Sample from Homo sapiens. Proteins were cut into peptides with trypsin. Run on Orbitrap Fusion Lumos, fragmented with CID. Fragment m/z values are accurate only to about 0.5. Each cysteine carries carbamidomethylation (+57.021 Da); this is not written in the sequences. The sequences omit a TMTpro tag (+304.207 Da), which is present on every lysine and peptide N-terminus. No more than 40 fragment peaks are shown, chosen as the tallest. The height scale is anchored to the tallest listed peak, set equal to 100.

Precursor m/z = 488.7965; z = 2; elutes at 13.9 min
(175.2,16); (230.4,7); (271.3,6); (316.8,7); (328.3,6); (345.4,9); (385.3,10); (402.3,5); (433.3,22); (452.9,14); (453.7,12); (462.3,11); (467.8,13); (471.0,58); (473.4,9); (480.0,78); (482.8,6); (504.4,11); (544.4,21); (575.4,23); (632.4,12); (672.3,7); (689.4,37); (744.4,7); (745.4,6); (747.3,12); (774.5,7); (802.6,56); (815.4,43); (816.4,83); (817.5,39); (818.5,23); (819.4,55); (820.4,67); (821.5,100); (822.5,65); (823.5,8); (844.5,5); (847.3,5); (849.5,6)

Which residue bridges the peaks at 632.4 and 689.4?
Measured gap 57.0 versus residue mass 57.0: a match to glycine (G).

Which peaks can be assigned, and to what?
175.2 = y1 +R, 345.4 = y3 +GL, 402.3 = y4 +G, 473.4 = y5 +A, 544.4 = y6 +A, 433.3 = b1 +Q, 504.4 = b2 +A, 575.4 = b3 +A, 632.4 = b4 +G, 689.4 = b5 +G, 802.6 = b6 +L, 271.3 = y2-NH3, 328.3 = y3-NH3, 385.3 = y4-NH3, 672.3 = b5-NH3, 774.5 = a6, 480.0 = parent-H2O++

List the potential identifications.
QAAGGLR - very high, 99%

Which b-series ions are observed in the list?
b1, b2, b3, b4, b5 and b6.

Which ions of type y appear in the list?
y1, y3, y4, y5 and y6.